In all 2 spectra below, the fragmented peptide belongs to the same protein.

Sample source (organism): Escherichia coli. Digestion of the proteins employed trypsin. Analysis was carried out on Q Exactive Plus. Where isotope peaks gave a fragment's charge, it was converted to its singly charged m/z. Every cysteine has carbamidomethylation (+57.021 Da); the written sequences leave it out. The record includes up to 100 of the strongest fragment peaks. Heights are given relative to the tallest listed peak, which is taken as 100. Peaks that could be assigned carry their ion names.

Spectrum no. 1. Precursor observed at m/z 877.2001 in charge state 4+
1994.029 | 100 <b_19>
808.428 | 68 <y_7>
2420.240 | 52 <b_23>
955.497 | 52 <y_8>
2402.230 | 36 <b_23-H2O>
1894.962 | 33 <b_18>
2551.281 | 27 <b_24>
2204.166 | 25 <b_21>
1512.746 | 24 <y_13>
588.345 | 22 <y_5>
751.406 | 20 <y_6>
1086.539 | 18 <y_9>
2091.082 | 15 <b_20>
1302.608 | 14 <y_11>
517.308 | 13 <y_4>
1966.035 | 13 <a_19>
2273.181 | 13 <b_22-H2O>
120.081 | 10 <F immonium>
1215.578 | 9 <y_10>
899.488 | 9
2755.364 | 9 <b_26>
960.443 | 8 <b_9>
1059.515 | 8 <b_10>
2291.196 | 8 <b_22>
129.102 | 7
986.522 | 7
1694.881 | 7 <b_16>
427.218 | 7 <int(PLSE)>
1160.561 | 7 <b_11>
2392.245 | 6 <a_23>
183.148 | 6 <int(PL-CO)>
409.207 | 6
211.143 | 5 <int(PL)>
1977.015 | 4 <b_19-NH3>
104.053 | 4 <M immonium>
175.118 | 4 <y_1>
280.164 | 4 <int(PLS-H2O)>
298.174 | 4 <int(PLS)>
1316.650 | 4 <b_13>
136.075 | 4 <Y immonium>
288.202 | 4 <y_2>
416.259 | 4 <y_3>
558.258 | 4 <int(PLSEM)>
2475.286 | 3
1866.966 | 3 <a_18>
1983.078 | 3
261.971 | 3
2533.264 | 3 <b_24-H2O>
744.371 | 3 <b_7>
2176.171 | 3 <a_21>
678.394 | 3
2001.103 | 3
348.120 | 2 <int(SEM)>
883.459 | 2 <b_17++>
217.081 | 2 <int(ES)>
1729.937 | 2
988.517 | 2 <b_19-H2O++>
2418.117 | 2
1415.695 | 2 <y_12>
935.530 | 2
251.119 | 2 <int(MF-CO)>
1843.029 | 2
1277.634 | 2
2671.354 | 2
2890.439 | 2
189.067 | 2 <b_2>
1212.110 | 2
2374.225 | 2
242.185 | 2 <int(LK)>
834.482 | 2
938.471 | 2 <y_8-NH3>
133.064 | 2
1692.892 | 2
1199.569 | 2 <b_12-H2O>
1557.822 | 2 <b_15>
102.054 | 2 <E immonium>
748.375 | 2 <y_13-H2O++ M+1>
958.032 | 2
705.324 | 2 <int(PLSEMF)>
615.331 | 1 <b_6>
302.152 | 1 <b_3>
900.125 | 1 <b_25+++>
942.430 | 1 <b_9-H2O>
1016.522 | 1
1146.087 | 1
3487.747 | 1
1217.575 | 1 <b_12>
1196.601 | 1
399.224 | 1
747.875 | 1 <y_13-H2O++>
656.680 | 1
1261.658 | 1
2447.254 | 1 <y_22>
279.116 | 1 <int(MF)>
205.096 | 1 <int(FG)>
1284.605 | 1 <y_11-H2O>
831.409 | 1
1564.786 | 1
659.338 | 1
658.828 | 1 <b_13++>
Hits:
- GMLKGQESEVTGVKIHAEVPLSEMFGYATQLR	99%

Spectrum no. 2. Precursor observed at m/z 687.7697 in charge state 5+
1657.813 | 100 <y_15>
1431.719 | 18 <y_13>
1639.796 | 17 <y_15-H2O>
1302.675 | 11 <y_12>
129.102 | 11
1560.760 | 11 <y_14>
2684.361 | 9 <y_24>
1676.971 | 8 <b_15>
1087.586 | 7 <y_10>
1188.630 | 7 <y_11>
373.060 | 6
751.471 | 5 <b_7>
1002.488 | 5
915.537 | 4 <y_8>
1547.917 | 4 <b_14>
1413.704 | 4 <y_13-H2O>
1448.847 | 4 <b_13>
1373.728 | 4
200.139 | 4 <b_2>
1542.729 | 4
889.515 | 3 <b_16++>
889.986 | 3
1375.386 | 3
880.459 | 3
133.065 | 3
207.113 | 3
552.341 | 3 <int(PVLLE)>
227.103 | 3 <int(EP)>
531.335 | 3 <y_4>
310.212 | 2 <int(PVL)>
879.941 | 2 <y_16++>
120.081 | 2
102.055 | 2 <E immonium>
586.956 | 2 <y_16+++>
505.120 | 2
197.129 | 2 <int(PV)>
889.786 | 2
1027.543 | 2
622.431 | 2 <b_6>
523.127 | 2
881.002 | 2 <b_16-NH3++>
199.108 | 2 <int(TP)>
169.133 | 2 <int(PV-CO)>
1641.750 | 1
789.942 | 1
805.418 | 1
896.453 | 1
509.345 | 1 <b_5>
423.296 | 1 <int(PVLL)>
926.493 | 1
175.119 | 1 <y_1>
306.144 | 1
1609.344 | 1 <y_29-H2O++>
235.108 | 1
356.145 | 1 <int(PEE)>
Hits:
- AKPVLLEPIMKVEVETPEENTGDVIGDLSRR	99%

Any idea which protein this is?
Elongation factor G (fusA, P0A6N0).

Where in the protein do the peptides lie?
AKPVLLEPIMKVEVETPEENTGDVIGDLSRR (608-638), GMLKGQESEVTGVKIHAEVPLSEMFGYATQLR (640-671).

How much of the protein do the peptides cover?
In residues: 63 of 704, or 9%.